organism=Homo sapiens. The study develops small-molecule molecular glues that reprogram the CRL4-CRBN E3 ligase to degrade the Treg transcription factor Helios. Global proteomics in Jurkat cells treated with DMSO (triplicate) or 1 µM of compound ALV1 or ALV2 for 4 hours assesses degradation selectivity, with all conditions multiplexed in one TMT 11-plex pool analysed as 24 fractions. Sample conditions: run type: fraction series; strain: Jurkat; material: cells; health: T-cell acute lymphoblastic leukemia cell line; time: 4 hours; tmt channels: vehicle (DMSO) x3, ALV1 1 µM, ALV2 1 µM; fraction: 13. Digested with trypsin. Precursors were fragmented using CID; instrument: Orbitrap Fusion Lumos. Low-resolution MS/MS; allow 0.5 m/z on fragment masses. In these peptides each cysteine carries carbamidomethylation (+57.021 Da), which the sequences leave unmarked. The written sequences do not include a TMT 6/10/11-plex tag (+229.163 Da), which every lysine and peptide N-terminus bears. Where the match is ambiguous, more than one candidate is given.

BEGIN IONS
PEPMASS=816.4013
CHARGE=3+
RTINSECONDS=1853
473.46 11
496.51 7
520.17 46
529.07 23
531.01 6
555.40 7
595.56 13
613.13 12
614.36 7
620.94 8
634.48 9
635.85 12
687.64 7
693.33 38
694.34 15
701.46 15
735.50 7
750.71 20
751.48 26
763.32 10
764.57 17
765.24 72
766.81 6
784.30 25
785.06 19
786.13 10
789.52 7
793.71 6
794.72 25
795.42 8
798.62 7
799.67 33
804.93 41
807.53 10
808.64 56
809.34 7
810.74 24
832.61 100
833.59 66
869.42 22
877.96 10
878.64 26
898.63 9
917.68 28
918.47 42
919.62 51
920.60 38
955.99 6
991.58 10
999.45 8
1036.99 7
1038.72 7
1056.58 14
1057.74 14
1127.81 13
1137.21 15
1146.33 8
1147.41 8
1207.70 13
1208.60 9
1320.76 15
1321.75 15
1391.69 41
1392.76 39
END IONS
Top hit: TCSDGGPSSELAHSPTNSGK (99%)
Molecular formula: C94[13C]8H165N27[15N]2O38S
Monoisotopic mass: 2446.1800 Da
Precursor error: +0.8 ppm
Explained intensity: 64%
Measured neutral mass: 2446.182 Da
Fragment assignments: [(473.46, "b2-H2O"), (520.17, "y3"), (529.07, "y8++"), (595.56, "b10-H2O++"), (620.94, "y10++"), (634.48, "y4"), (687.64, "b12-H2O++"), (693.33, "b4"), (694.34, "b4 M+1"), (735.50, "y5"), (765.24, "b13++"), (789.52, "b6-H2O"), (799.67, "b14-H2O++"), (807.53, "b6"), (808.64, "b14++"), (810.74, "p-H2O+++"), (832.61, "y6"), (833.59, "y6 M+1"), (877.96, "y16++"), (898.63, "b16-H2O++"), (919.62, "y7"), (920.60, "y7 M+1"), (991.58, "b8"), (1038.72, "y8-H2O"), (1056.58, "y8"), (1127.81, "y9"), (1207.70, "b10"), (1208.60, "b10 M+1"), (1320.76, "b11"), (1321.75, "b11 M+1"), (1391.69, "b12"), (1392.76, "b12 M+1")]